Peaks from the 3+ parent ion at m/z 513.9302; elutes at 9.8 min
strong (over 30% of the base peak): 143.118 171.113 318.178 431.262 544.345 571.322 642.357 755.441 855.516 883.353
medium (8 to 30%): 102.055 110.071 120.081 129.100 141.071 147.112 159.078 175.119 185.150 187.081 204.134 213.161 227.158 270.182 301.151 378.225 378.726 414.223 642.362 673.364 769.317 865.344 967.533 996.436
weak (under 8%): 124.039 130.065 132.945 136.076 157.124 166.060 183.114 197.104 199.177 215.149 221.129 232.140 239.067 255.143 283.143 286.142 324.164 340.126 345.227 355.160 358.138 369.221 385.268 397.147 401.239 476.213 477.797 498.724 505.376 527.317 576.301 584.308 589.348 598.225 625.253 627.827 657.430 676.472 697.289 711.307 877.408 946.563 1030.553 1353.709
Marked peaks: 102.06 [immonium E], 110.07 [immonium H], 147.11 [y1], 159.08 [a2], 204.13 [y2], 286.14 [b3], 301.15 [y3-NH3], 318.18 [y3], 324.16 [VSH internal], 340.13 [SHD internal], 355.16 [b4-H2O], 397.15 [SHDG internal], 431.26 [y4], 498.72 [b10^2], 527.32 [y5-NH3], 544.35 [y5], 584.31 [y11^2], 625.25 [b6], 627.83 [y12^2], 657.43 [y6], 769.32 [b8], 865.34 [b9-H2O], 883.35 [b9], 996.44 [b10], 1030.55 [y10], 1353.71 [y13]
Rank 1: GEVSHDGSNLIINGK (99%)
Mods: none
Calculated monoisotopic mass: 1538.7689 Da
Share of listed intensity explained: 33%
Backbone bonds with an ion: 12 of 14
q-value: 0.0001
Order taken from the database: G1-E2, G7-S8

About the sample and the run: The digest was prepared with trypsin.